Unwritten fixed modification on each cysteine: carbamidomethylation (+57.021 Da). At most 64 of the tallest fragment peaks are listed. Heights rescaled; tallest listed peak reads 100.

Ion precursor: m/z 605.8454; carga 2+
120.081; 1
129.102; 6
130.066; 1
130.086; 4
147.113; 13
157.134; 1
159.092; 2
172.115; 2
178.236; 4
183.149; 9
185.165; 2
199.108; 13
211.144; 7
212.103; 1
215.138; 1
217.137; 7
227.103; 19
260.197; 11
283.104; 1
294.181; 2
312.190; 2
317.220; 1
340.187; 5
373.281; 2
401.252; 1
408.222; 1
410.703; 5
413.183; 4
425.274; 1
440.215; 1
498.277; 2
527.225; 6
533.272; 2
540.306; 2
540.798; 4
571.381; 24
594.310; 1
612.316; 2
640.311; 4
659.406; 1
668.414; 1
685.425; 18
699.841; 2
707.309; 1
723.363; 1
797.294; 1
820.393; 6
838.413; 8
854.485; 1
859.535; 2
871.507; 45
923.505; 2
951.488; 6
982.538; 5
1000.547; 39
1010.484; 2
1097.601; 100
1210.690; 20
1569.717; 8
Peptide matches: {"LPEWNPTILK": "99%"}
Mods: none
Formula: C58H91N13O15
Calculated monoisotopic mass: 1209.6758 Da
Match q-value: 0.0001
Explained peaks: 129.102 = y1-H2O, 130.086 = y1-NH3, 147.113 = y1, 159.092 = imm W, 183.149 = a2, 199.108 = PT internal, 211.144 = b2, 212.103 = NP internal, 215.138 = TI internal, 227.103 = PE internal, 260.197 = y2, 312.190 = a3, 340.187 = b3, 373.281 = y3, 413.183 = PEW internal, 425.274 = PTIL internal, 527.225 = PEWN internal, 571.381 = y5, 612.316 = a5, 640.311 = b5, 685.425 = y6, 820.393 = b7-H2O, 838.413 = b7, 854.485 = y7-NH3, 871.507 = y7, 923.505 = a8, 951.488 = b8, 982.538 = y8-H2O, 1000.547 = y8, 1097.601 = y9, 1210.690 = prec

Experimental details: The study covers Spodoptera frugiperda and Trichoplusia ni. Proteolysis was carried out with trypsin. Fragment m/z values are singly charged equivalents where a charge could be assigned, and as recorded otherwise.